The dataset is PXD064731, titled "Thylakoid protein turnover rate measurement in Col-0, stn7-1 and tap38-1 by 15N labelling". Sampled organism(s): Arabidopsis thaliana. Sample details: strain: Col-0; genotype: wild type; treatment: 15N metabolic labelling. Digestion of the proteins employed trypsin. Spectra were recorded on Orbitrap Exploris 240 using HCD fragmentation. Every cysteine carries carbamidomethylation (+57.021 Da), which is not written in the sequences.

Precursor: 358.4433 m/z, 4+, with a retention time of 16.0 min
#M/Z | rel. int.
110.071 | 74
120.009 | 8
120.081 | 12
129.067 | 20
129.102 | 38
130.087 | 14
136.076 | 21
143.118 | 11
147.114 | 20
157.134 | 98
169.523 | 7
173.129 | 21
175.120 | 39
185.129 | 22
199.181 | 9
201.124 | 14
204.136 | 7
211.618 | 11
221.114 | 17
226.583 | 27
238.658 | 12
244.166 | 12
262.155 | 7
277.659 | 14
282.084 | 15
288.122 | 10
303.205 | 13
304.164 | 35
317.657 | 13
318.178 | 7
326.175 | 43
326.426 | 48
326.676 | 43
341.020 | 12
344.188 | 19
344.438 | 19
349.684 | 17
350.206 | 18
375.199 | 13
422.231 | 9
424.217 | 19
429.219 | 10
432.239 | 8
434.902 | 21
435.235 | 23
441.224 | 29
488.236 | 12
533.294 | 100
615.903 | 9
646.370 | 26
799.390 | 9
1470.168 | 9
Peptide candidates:
1. GAHRPIMNLHER 0.99
Modifications: none
Chemical formula: C60H99N23O16S
Theoretical neutral mass: 1429.7361 Da
Error: +5.6 ppm
Explained intensity: 37%
Cleavages seen: 8 of 11
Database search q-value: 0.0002
Taxon: Arabidopsis thaliana
Interpreted peaks:
110.071 immonium H
326.426 y10++++
326.676 y10++++ M+1
175.120 y1
304.164 y2
441.224 y3
435.235 y10+++ M+1
434.902 y10+++
129.067 b2
344.188 y11++++
344.438 y11++++ M+1
221.114 y3++
277.659 y4++
211.618 b4++
422.231 b4
799.390 y6